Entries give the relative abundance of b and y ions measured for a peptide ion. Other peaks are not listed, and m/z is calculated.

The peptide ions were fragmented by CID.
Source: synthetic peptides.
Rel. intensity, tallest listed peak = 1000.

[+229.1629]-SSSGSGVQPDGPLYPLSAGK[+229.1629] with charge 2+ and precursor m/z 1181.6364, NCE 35
1231.725   1000 y10+
1131.548   990 b10+
801.503   610 y6+
919.468   580 b8+
1443.804   470 y12+
1561.770   300 b14+
791.410   200 b7+
964.567   150 y7+
1398.706   110 b13+
591.366   90 y4+
692.341   90 b6+
433.297   70 y2+
1571.863   60 y13+
504.334   40 y3+
635.320   40 b5+
1771.906   40 b16+
1346.752   30 y11+
1727.953   30 y15+
376.276   20 y1+
491.266   20 b3+
548.288   20 b4+
673.880   20 y11++
1077.651   20 y8+
1188.569   20 b11+
1929.976   20 b18+
404.234   10 b2+
704.450   10 y5+
1016.521   10 b9+
1670.932   10 y14+
1814.985   10 y16+
1872.006   10 y17+
1986.997   10 b19+

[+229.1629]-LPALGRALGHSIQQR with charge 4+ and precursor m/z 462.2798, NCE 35
539.850   1000 b9++
434.933   550 b11+++
431.236   520 y3+
405.922   480 b10+++
608.380   390 b10++
631.352   350 y5+
511.344   250 b3+
419.279   240 b6++
544.320   210 y4+
343.254   120 b1+
515.314   110 b13+++
413.220   80 y7++
651.896   80 b11++
501.955   70 y14+++
303.178   60 y2+
440.307   60 b2+
472.628   50 b12+++
558.000   50 b14+++
175.119   40 y1+
316.180   40 y5++
505.281   40 y9++
384.709   30 y6++
454.798   30 b7++
624.428   30 b4+
389.223   20 y10+++
408.230   20 y11+++
583.331   20 y10++
611.842   20 y11++
668.384   20 y12++
708.438   20 b12++
272.664   10 y4++
681.450   10 b5+
752.429   10 y14++

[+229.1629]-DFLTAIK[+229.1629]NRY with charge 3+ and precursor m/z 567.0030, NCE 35
677.906   1000 y9++
624.392   750 b7++
345.197   438 b1+
681.413   313 b8++
777.434   313 b5+
492.266   250 b2+
497.306   250 y6++
605.350   250 b3+
547.830   188 y7++
706.397   188 b4+
604.372   125 y8++
452.225   62 y3+
759.464   62 b9++
809.483   62 y4+

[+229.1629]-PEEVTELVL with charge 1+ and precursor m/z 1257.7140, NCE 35
1126.619   1000 b8+
1027.551   680 b7+
914.467   320 b6+
684.377   80 b4+
585.308   70 b3+
785.424   60 b5+
456.266   30 b2+

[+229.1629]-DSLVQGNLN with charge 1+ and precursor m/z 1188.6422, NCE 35
943.505   1000 b7+
1056.589   990 b8+
644.382   800 b4+
772.440   780 b5+
545.313   520 b3+
829.462   270 b6+
345.197   60 b1+
432.229   40 b2+
844.452   20 y8+

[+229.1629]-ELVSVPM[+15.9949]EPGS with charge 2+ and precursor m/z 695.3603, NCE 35
757.466   1000 b5+
633.255   930 y6+
1130.596   300 b8+
260.124   120 y3+
571.365   60 b3+
819.355   40 y8+
658.397   30 b4+
732.323   30 y7+
1001.554   30 b7+
389.167   20 y4+

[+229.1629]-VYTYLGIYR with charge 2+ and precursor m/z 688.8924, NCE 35
1048.546   1000 y8+
926.518   560 b6+
1039.603   490 b7+
329.239   310 b1+
885.483   300 y7+
756.413   260 b4+
869.497   250 b5+
1202.666   220 b8+
593.350   210 b3+
492.302   180 b2+
784.435   160 y6+
508.288   110 y4+
621.372   100 y5+
338.182   40 y2+
451.266   30 y3+
443.245   10 y7++

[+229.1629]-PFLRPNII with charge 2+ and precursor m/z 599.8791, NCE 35
477.790   1000 b6++
534.332   490 b7++
743.477   220 b4+
954.572   200 b6+
456.282   100 y4+
420.768   70 b5++
372.242   40 b4++
245.186   20 y2+
1067.656   20 b7+
725.467   10 y6+